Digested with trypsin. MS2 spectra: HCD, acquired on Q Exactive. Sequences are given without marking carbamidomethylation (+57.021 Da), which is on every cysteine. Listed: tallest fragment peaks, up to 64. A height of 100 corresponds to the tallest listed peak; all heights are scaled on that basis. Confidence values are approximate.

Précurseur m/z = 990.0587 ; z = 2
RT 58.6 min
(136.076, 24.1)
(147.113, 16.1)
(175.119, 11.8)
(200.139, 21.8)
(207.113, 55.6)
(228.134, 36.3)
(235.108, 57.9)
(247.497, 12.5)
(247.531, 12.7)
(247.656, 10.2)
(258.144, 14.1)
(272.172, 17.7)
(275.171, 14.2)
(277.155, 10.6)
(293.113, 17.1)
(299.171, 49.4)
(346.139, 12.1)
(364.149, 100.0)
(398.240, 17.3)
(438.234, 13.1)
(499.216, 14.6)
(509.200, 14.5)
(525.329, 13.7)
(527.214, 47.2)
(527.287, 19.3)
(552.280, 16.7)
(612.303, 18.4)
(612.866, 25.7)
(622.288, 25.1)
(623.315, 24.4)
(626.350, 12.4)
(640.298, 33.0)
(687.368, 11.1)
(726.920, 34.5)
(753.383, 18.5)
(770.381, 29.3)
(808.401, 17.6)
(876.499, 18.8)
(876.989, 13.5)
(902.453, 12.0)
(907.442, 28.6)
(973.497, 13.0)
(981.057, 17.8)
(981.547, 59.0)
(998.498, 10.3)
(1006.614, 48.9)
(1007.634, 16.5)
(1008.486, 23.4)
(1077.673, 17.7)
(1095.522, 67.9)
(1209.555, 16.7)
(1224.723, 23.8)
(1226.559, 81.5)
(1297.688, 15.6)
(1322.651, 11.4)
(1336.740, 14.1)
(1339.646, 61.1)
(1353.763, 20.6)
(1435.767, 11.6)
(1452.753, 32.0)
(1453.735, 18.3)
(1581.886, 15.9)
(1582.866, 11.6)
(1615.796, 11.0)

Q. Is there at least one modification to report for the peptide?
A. Negative.

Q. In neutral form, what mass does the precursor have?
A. The calculation (m/z − 1.00728) × 2 returns 1978.103 Da.

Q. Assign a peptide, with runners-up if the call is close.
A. NIAVEVEFAPVVSVPRPR
P(correct): 99%

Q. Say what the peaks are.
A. y1 175.119 | a2 200.139 | b2 228.134 | y2 272.172 | b3 299.171 | b4 398.240 | y4 525.329 | b5 527.287 | y11²⁺ 612.866 | b6 626.350 | y13²⁺ 726.920 | y16²⁺ 876.499 | b8 902.453 | b9 973.497 | precursor-H2O²⁺ 981.057 | precursor-NH3²⁺ 981.547 | y9 1006.614 | y11 1224.723 | y12-NH3 1336.740 | y12 1353.763 | y14 1581.886

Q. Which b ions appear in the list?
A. b2, b3, b4, b5, b6, b8 and b9.

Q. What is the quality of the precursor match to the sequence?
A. The deviation from the calculated m/z of 990.0573 is +1.4 ppm.

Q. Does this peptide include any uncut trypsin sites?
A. No missed sites.